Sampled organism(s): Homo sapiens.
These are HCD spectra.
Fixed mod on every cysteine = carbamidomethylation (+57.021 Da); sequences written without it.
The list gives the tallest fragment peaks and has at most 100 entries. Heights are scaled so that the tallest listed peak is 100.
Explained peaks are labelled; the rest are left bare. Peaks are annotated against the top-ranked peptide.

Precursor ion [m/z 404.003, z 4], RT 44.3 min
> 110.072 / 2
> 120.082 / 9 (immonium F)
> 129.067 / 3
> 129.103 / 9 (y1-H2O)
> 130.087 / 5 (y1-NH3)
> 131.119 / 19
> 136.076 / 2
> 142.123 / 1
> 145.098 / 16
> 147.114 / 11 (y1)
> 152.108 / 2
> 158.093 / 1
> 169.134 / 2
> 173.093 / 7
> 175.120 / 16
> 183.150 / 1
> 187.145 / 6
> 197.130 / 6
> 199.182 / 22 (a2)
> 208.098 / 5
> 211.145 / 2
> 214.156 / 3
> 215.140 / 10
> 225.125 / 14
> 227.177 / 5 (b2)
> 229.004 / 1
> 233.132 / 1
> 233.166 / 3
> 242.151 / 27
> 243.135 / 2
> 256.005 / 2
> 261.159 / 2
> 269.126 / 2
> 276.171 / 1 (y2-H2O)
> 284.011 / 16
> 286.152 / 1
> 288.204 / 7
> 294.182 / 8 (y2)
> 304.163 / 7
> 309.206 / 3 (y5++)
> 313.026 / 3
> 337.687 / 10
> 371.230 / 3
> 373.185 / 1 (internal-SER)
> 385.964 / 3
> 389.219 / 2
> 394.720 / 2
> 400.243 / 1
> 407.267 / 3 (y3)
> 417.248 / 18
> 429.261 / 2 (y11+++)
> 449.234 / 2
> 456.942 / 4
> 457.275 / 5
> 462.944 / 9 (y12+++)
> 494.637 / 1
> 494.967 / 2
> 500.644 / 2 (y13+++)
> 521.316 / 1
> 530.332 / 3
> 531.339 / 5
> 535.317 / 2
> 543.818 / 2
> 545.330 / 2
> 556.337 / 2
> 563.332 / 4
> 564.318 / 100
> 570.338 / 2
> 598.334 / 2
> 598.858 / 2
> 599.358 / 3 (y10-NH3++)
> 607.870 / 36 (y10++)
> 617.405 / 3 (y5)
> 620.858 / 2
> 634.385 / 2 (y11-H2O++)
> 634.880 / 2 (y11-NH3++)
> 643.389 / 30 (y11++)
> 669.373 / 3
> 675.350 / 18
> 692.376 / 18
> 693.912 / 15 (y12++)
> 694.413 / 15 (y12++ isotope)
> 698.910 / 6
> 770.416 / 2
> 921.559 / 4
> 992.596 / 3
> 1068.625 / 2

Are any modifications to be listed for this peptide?
No, none.

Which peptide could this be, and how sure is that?
LLTASERPKPLLFK (prob. 99%)

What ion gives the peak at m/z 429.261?
For m/z 429.261, the assignment is y11+++: the last 11 residues (ASERPKPLLFK), charge 3+.